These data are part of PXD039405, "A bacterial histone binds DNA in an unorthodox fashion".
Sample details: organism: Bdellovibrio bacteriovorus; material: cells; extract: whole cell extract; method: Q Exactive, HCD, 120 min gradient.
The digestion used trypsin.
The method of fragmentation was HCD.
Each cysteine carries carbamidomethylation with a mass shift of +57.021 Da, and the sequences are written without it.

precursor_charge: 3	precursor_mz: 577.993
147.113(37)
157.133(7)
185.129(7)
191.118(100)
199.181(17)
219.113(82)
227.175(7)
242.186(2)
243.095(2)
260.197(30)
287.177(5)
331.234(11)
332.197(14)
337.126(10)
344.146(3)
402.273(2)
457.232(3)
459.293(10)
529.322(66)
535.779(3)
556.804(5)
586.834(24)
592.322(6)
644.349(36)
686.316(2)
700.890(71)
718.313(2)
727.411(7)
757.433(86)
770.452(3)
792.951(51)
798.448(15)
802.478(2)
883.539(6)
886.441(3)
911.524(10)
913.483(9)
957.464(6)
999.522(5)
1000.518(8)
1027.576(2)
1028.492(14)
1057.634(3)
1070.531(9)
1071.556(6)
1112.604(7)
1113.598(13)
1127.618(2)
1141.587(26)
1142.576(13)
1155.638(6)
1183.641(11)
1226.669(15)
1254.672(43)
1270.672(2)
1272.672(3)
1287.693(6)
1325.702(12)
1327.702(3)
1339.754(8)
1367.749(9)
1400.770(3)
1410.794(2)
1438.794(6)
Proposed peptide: FALLDDVRETLGAALK
Conf.: almost certain
Modified residues: none | Formula: C78H130N20O24 | Calculated monoisotopic mass: 1730.9567 Da | Share of listed intensity explained: 71% | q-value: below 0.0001 | Source protein: Uncharacterized protein (B9G79_11670, A0A1Z3N9Q2) | Protein's organism: Bdellovibrio bacteriovorus
Identified fragments: 147.113 y1; 260.197 y2; 331.234 y3; 402.273 y4; 459.293 y5; 1057.634 y10; 529.322 y10^2+; 586.834 y11^2+; 1287.693 y12; 644.349 y12^2+; 1400.770 y13; 700.890 y13^2+; 757.433 y14^2+; 792.951 y15^2+; 219.113 b2; 332.197 b3; 242.186 y2-H2O; 1155.638 y11-NH3; 1270.672 y12-NH3; 913.483 b8-NH3; 1142.576 b10-H2O; 191.118 a2; 157.133 internal-AL-CO; 185.129 internal-AL; 199.181 internal-LL-CO; 227.175 internal-LL; 344.146 internal-LDD; 457.232 internal-LLDD